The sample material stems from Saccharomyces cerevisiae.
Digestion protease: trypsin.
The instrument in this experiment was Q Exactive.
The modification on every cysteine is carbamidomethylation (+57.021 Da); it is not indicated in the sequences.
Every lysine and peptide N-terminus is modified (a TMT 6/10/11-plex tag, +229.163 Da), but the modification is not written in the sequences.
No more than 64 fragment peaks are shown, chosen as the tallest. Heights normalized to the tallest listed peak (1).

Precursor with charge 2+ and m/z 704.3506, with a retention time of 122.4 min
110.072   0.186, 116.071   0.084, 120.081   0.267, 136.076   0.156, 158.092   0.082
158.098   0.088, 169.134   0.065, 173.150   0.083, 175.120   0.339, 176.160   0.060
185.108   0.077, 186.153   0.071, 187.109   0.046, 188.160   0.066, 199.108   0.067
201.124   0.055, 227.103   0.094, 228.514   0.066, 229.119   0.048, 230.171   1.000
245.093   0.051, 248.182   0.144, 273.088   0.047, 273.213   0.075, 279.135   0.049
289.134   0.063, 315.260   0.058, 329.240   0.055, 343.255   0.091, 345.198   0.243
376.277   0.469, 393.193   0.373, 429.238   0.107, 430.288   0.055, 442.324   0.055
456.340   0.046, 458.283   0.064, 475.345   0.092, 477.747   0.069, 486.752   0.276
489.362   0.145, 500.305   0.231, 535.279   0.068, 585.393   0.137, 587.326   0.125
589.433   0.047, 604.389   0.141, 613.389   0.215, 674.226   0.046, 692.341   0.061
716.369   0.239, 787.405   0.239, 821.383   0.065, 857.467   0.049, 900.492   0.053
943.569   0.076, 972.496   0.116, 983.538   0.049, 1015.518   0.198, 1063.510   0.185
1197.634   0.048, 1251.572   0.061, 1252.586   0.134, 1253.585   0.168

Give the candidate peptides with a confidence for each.
DLEEALDSMR
Conf.: very high
Lower-ranked matches: none

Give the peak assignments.
175.12 = y1 | 393.19 = y3 | 692.34 = y6 | 821.38 = y7 | 1063.51 = y9 | 345.20 = b1 | 458.28 = b2 | 587.33 = b3 | 716.37 = b4 | 787.41 = b5 | 900.49 = b6 | 1015.52 = b7 | 158.09 = y1-NH3 | 289.13 = y2-NH3 | 430.29 = a2 | 230.17 = whole tag